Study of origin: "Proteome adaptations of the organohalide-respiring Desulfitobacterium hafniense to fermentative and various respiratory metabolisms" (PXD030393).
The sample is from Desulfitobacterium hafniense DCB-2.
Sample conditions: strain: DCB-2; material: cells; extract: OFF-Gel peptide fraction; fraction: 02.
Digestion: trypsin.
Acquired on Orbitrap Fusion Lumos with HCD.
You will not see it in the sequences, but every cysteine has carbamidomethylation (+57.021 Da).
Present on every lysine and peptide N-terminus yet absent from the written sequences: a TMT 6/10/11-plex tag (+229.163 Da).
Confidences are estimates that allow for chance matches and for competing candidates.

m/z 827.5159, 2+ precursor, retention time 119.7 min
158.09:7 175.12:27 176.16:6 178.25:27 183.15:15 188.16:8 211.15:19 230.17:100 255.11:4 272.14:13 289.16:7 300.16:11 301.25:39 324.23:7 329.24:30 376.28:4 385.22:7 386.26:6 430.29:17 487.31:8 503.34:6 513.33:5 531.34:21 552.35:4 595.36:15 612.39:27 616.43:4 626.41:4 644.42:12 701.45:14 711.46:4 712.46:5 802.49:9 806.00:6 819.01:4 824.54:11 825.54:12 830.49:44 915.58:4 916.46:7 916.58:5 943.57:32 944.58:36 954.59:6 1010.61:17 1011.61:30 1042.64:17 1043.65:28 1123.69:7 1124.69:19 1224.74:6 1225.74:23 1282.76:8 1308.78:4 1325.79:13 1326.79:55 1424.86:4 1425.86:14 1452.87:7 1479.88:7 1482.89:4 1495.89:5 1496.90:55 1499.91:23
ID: VTTLGELVPLLNR (secure)
PTMs: only the fixed ones
Monoisotopic mass: 1653.0028 Da
Precursor mass error: +8.7 ppm
Explained intensity: 62%
Bond coverage: 10 of 12
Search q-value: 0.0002
Explained peaks:
158.09 7 y1-NH3+
175.12 27 y1+
176.16 6 ?
178.25 27 ?
183.15 15 PL-CO internal
188.16 8 ?
211.15 19 PL internal
230.17 100 whole tag
255.11 4 ?
272.14 13 y2-NH3+
289.16 7 y2+
300.16 11 LGE internal
301.25 39 a1+
324.23 7 PLL internal
329.24 30 b1+
376.28 4 ?
385.22 7 y3-NH3+
386.26 6 ?
430.29 17 b2+
487.31 8 ?
503.34 6 a3+
513.33 5 b3-H2O+
531.34 21 b3+
552.35 4 ?
595.36 15 y5-NH3+
612.39 27 y5+
616.43 4 a4+
626.41 4 b4-H2O+
644.42 12 b4+
701.45 14 b5+
711.46 4 y6+
712.46 5 ?
802.49 9 a6+
806.00 6 ?
819.01 4 ?
824.54 11 y7+
825.54 12 y7+ M+1
830.49 44 b6+
915.58 4 a7+
916.46 7 ?
916.58 5 ?
943.57 32 b7+
944.58 36 b7+ M+1
954.59 6 ?
1010.61 17 y9+
1011.61 30 ?
1042.64 17 b8+
1043.65 28 ?
1123.69 7 y10+
1124.69 19 ?
1224.74 6 y11+
1225.74 23 ?
1282.76 8 ?
1308.78 4 ?
1325.79 13 y12+
1326.79 55 ?
1424.86 4 ?
1425.86 14 ?
1452.87 7 ?
1479.88 7 ?
1482.89 4 ?
1495.89 5 ?
1496.90 55 ?
1499.91 23 ?